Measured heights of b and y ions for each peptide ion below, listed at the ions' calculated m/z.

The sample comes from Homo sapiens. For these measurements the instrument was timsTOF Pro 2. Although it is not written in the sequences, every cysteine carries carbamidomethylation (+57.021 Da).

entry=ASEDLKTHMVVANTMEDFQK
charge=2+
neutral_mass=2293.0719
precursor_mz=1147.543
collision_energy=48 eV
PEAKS
- 403.146(84) b4
- 422.240(95) y3
- 516.230(98) b5
- 644.325(18) b6
- 666.309(45) y5
- 745.373(36) b7
- 882.432(38) b8
- 1083.478(67) y9
- 1112.541(20) b10
- 1282.646(100) b12
- 1412.655(85) y12
$$$$

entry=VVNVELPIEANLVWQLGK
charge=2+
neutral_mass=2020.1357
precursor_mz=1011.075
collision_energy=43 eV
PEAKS
- 313.187(50) b3
- 317.218(32) y3
- 412.255(89) b4
- 445.277(44) y4
- 541.298(86) b5
- 631.356(61) y5
- 654.382(80) b6
- 730.425(51) y6
- 751.435(38) b7
- 957.552(10) y8
- 993.562(41) b9
- 1028.589(24) y9
- 1064.599(50) b10
- 1157.631(23) y10
- 1270.715(20) y11
- 1291.726(10) b12
- 1367.768(100) y12
- 1480.852(21) y13
- 1609.895(37) y14
$$$$

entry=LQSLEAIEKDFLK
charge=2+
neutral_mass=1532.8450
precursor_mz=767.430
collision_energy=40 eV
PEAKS
- 242.150(79) b2
- 329.182(38) b3
- 407.265(54) y3
- 442.266(33) b4
- 522.292(40) y4
- 571.309(56) b5
- 642.346(29) b6
- 650.387(35) y5
- 755.430(81) b7
- 779.430(51) y6
- 892.514(35) y7
- 963.551(14) y8
- 1092.594(100) y9
- 1205.678(61) y10
- 1274.663(15) b11
- 1292.710(42) y11
- 1387.747(14) b12
$$$$

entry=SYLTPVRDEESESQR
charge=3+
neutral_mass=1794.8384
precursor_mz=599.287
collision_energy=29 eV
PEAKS
- 251.103(11) b2
- 364.187(21) b3
- 390.210(5) y3
- 465.234(17) b4
- 519.252(32) y4
- 568.252(28) y9^2+
- 606.284(21) y5
- 617.787(15) y10^2+
- 666.313(100) y11^2+
- 703.825(11) b12^2+
- 716.837(69) y12^2+
- 735.327(5) y6
- 773.379(45) y13^2+
- 864.369(15) y7
- 1277.601(17) b11
$$$$

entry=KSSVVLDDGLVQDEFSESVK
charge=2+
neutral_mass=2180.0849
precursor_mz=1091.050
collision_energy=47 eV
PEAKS
- 501.303(100) b5
- 1014.547(22) b10
- 1241.674(56) b12
- 1452.685(47) y13
- 1567.712(58) y14
$$$$